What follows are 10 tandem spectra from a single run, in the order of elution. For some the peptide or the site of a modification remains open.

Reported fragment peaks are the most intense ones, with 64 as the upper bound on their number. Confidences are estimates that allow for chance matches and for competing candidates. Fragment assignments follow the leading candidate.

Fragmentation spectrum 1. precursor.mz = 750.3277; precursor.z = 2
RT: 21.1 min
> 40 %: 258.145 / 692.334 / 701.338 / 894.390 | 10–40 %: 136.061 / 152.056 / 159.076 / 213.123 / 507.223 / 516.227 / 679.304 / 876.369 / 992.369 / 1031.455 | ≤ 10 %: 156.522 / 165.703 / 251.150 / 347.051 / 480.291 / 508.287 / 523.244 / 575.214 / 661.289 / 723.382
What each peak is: b(2) = 159.076 | int(LH) = 251.150 | b(3) = 258.145 | a(5) = 480.291 | b(5) = 508.287 | y(10)-H3PO4++ = 516.227 | y(5) = 523.244 | y(7)-H3PO4 = 679.304 | p-H3PO4++ = 701.338 | b(7) = 723.382 | y(9)-H3PO4 = 894.390 | y(9) = 992.369 | y(10)-H3PO4 = 1031.455
Best hit: SAVLHSQS[Phospho]SSSSSR (very low); or SAVLHSQSS[Phospho]SSSSR (very low); or SAVLHSQSSSSS[Phospho]SR (very low)

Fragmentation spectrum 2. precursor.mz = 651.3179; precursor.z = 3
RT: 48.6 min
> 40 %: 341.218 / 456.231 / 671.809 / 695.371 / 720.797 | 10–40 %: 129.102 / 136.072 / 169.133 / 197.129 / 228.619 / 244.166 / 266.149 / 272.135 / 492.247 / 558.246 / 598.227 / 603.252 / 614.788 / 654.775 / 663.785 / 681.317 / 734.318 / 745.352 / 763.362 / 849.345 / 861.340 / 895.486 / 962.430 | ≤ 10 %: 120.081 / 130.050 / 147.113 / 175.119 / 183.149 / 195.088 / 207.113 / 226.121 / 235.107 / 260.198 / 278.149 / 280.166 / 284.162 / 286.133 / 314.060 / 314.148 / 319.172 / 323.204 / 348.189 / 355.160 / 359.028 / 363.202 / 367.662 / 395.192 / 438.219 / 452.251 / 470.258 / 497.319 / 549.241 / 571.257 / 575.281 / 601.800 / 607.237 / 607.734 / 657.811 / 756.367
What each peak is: y(1)-H2O = 129.102 | y(1) = 147.113 | y(2) = 244.166 | int(PPA) = 266.149 | int(PVS) = 284.162 | y(3) = 341.218 | y(6)++ = 348.189 | int(PQE) = 355.160 | int(PPPA) = 363.202 | int(PPAE) = 395.192 | y(4)-H2O = 452.251 | y(4) = 470.258 | int(PPPAE) = 492.247 | y(6) = 695.371 | b(8)-H3PO4 = 763.362 | b(8) = 861.340 | y(8) = 895.486
Best hit: STT[Phospho]PPPAEPVSLPQEPPK (low); or S[Phospho]TTPPPAEPVSLPQEPPK (very low); or ST[Phospho]TPPPAEPVSLPQEPPK (very low)
From protein: Ras GTPase-activating protein-binding protein 2 (G3BP2, Q9UN86); Residues: 225-242; Organism: Homo sapiens

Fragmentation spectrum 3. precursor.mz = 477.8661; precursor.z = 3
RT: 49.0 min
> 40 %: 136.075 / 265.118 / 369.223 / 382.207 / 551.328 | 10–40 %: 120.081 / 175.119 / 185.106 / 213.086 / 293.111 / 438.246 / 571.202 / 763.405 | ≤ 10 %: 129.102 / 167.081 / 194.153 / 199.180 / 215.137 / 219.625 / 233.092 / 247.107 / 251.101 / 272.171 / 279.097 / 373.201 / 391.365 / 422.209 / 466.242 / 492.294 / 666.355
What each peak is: Imm-Y = 136.075 | y(1) = 175.119 | int(DP) = 213.086 | y(4)-H3PO4++ = 219.625 | int(YD-CO) = 251.101 | a(2) = 265.118 | y(2) = 272.171 | int(YD) = 279.097 | b(2) = 293.111 | y(3) = 369.223 | y(7)-H3PO4++ = 382.207 | y(4)-H3PO4 = 438.246 | y(5)-H3PO4 = 551.328 | b(4) = 571.202 | y(6)-H3PO4 = 666.355 | y(7)-H3PO4 = 763.405
Best hit: YEYDPDIS[Phospho]PPR (very high)
Theoretical neutral mass: 1430.5755 Da; Error: +0.7 ppm; From protein: BUD13 homolog (BUD13, Q9BRD0); Residues: 318-328; Organism: Homo sapiens; Residues whose order the peaks leave open: Y1-E2, Y3-D4, P5-S8

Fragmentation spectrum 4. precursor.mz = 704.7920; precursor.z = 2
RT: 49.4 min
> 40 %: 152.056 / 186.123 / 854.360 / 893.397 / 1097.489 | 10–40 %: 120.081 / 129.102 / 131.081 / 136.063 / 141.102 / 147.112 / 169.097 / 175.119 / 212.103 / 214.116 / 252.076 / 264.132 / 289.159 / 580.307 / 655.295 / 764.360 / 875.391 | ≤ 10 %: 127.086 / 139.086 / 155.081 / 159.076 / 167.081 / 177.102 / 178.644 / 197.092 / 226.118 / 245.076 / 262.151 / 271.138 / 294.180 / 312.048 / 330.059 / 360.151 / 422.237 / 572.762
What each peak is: Imm-F = 120.081 | y(1)-H2O = 129.102 | int(TG-CO) = 131.081 | y(1) = 147.112 | int(TG) = 159.076 | a(2) = 186.123 | b(2)-NH3 = 197.092 | b(2) = 214.116 | b(3) = 271.138 | y(2) = 294.180 | y(4) = 422.237 | y(6) = 580.307 | y(8)-H3PO4 = 764.360 | y(9)-H3PO4 = 893.397 | y(11)-H3PO4 = 1097.489
Best hit: NVGFES[Phospho]DTGGAFK (very high)
Theoretical neutral mass: 1407.5708 Da; Error: -0.9 ppm; From protein: Nuclear pore complex protein Nup50 (NUP50, Q9UKX7); Residues: 47-59; Organism: Homo sapiens; Residues whose order the peaks leave open: N1-V2, F4-D7, T8-G9, G10-A11

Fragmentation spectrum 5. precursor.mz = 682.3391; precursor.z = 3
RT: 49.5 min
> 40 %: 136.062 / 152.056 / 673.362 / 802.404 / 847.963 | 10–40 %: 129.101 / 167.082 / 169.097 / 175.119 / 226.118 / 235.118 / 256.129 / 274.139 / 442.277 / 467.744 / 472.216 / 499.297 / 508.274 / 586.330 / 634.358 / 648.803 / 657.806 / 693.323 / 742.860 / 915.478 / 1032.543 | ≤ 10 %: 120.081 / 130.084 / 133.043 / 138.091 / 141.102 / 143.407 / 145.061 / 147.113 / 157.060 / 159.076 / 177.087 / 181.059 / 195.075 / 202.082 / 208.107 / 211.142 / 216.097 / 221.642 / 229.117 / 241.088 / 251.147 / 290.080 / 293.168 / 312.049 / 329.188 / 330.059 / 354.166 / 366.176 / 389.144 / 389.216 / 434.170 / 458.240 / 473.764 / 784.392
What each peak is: b(2)-H3PO4 = 157.060 | y(1) = 175.119 | y(4)++ = 221.642 | int(GPA) = 226.118 | y(4) = 442.277 | y(5) = 499.297 | y(6) = 586.330 | y(7) = 673.362 | y(8)-H2O = 784.392 | y(8) = 802.404 | b(10)-H3PO4 = 1032.543
Best hit: SS[Phospho]PPLRTPDVLESSGPAVR (low); or S[Phospho]SPPLRTPDVLESSGPAVR (very low); or SSPPLRT[Phospho]PDVLESSGPAVR (very low)
From protein: Ribosomal protein S6 kinase alpha-4 (RPS6KA4, O75676); Residues: 681-699; Organism: Homo sapiens

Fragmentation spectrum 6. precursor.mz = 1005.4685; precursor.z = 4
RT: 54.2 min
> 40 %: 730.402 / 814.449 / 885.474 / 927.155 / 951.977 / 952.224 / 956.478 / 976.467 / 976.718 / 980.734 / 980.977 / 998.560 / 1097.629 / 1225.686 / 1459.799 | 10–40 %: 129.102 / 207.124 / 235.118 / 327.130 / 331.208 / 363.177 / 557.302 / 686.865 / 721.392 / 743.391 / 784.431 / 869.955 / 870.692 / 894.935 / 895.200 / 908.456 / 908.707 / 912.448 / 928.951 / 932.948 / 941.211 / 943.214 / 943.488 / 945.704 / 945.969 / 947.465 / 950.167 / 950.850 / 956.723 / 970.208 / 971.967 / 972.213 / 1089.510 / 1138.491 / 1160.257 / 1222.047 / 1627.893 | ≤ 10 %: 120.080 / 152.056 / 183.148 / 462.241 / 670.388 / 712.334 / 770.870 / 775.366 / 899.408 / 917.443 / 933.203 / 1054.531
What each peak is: int(PH-CO) = 207.124 | int(PH) = 235.118 | y(3) = 331.208 | int(PHQ) = 363.177 | int(PHQV) = 462.241 | y(5) = 557.302 | y(6) = 670.388 | y(13)-H2O++ = 721.392 | y(13)++ = 730.402 | y(7) = 784.431 | y(15)++ = 814.449 | y(16)-NH3++ = 869.955 | y(8) = 885.474 | y(24)+++ = 927.155 | p-H3PO4++++ = 980.977 | y(9) = 998.560 | y(27)+++ = 1054.531 | y(10) = 1097.629 | y(11) = 1225.686 | y(13) = 1459.799 | y(15) = 1627.893
Best hit: SSTS[Phospho]PC[Carbamidomethyl]GTSKS[Phospho]PNREWEVLQPAPHQVITNLPEGVR (very low); or S[Phospho]STS[Phospho]PC[Carbamidomethyl]GTSKSPNREWEVLQPAPHQVITNLPEGVR (very low); or S[Phospho]STSPC[Carbamidomethyl]GTSKS[Phospho]PNREWEVLQPAPHQVITNLPEGVR (very low); or SS[Phospho]TS[Phospho]PC[Carbamidomethyl]GTSKSPNREWEVLQPAPHQVITNLPEGVR (very low)

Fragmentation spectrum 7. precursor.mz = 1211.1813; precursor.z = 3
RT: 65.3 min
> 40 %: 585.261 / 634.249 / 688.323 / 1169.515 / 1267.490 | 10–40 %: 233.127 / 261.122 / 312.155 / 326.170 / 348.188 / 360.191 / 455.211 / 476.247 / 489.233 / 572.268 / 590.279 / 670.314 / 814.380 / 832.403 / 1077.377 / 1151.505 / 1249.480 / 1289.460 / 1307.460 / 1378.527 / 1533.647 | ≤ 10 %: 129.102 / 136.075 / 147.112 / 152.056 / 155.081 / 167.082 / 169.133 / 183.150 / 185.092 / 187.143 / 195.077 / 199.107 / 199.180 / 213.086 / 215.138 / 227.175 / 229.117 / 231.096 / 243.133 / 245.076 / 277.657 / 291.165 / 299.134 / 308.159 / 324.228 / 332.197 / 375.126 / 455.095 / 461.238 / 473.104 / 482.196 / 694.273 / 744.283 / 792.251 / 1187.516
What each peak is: y(1)-H2O = 129.102 | Imm-Y = 136.075 | y(1) = 147.112 | int(PG) = 155.081 | int(PD-CO) = 185.092 | int(TL-CO) = 187.143 | int(TP) = 199.107 | a(2) = 199.180 | int(PD) = 213.086 | int(TL) = 215.138 | b(2) = 227.175 | int(LD) = 229.117 | int(ET) = 231.096 | int(PY-CO) = 233.127 | int(LE) = 243.133 | int(DE) = 245.076 | int(PY) = 261.122 | y(3) = 291.165 | int(PGGS) = 299.134 | b(3) = 324.228 | int(PLD) = 326.170 | y(4) = 348.188 | int(PYV) = 360.191 | int(PLDE) = 455.211 | int(TPYV) = 461.238 | y(6) = 476.247 | int(PYVE) = 489.233 | y(15)-H3PO4++ = 585.261 | int(PYVET) = 590.279 | y(15)++ = 634.249 | y(8)-H2O = 670.314 | y(8) = 688.323 | int(PLDEEC[Carbamidomethyl]) = 744.283 | y(15)-H3PO4 = 1169.515 | y(15)-H2O = 1249.480 | y(15) = 1267.490 | y(16)-H2O = 1378.527 | b(13) = 1533.647
Best hit: LIPLDEEC[Carbamidomethyl]SMDETPYVETLEPGGSGGS[Phospho]PDGAGGSK (high)
Theoretical neutral mass: 3630.5267 Da; Error: -1.3 ppm; From protein: Serine/threonine-protein phosphatase 1 regulatory subunit 10 (PPP1R10, Q96QC0); Residues: 519-553; Organism: Homo sapiens; Residues whose order the peaks leave open: L4-T13, P14-E20, P21-S27, P28-D29, G30-A31, G33-S34

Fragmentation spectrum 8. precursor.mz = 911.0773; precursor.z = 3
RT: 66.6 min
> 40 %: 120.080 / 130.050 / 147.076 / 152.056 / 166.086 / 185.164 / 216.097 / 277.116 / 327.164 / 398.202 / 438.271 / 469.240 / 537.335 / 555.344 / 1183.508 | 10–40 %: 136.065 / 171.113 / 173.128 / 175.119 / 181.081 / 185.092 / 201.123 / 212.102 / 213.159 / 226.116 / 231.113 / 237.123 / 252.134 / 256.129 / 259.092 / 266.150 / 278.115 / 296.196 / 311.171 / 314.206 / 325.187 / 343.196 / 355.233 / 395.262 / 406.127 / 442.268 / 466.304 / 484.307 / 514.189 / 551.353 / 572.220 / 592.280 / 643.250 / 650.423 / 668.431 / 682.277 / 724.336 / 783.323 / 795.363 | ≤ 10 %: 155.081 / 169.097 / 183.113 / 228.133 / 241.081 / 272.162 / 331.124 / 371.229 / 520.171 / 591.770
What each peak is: Imm-F = 120.080 | y(1) = 166.086 | a(2) = 185.164 | b(2) = 213.159 | int(TVA) = 272.162 | y(2)-H2O = 277.116 | b(3)-H2O = 296.196 | int(PNV) = 311.171 | b(3) = 314.206 | int(SQD) = 331.124 | int(TVAA) = 343.196 | int(VAAI) = 355.233 | int(VTVA) = 371.229 | b(4)-H2O = 395.262 | int(PNVS) = 398.202 | int(M[Oxidation]EE) = 406.127 | b(5)-H2O = 466.304 | b(5) = 484.307 | int(NM[Oxidation]EE) = 520.171 | b(6)-H2O = 537.335 | b(6) = 555.344 | b(7)-H2O = 650.423 | b(7) = 668.431 | y(10) = 1183.508
Best hit: IVTVAAISQDS[Phospho]NPATPNVSTNM[Oxidation]EEF (low); or IVTVAAISQDSNPAT[Phospho]PNVSTNM[Oxidation]EEF (very low); or IVTVAAIS[Phospho]QDSNPATPNVSTNM[Oxidation]EEF (very low); or IVTVAAISQDSNPATPNVS[Phospho]TNM[Oxidation]EEF (very low)
From protein: Transcription factor Sp4 (SP4, Q02446); Residues: 760-784; Organism: Homo sapiens

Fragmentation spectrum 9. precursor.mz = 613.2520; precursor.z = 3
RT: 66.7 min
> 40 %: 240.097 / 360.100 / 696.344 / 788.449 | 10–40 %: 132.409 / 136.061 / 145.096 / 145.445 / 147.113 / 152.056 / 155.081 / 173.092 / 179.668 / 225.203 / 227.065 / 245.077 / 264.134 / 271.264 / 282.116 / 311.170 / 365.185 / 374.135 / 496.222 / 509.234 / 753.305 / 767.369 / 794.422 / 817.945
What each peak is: a(2) = 145.096 | y(1) = 147.113 | b(2)-H2O = 155.081 | b(2) = 173.092 | int(DED) = 360.100 | y(3) = 365.185 | y(4) = 496.222 | y(6) = 696.344 | y(7) = 767.369
Best hit: ATDEDMQS[Phospho]LASLMSMK (high); or AT[Phospho]DEDMQSLASLMSMK (very low)
Theoretical neutral mass: 1836.7345 Da; Error: -0.2 ppm; From protein: EH domain-binding protein 1 (EHBP1, Q8NDI1); Residues: 164-179; Organism: Homo sapiens; Residues whose order the peaks leave open: A1-T2, D3-L9, S11-L12, S14-M15

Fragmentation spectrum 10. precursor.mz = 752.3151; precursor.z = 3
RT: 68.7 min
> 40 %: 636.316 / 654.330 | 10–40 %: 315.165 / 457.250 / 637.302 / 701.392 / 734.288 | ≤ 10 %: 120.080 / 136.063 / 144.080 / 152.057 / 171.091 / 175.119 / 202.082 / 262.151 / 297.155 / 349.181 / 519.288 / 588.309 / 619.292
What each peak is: y(1) = 175.119 | b(2) = 202.082 | y(2) = 262.151 | b(3)-H2O = 297.155 | b(3) = 315.165 | y(3) = 349.181 | y(5) = 519.288 | y(6)-H3PO4 = 588.309 | y(7)-H3PO4 = 701.392
Best hit: NSLLAGGDDDTMS[Phospho]VIS[Phospho]GISSR (low); or NSLLAGGDDDT[Phospho]MSVIS[Phospho]GISSR (very low)
From protein: Cohesin subunit SA-2 (STAG2, Q8N3U4); Residues: 1046-1066; Organism: Homo sapiens

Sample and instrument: Organism: Homo sapiens. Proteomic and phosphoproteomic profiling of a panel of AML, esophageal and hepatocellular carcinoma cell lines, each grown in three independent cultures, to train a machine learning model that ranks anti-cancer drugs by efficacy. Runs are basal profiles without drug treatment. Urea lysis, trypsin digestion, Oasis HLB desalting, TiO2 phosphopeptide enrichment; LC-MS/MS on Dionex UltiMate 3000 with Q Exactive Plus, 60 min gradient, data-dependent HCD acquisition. Recorded for this sample: material: cancer cell line. The proteins underwent trypsin digestion. The measurements were made on Q Exactive Plus.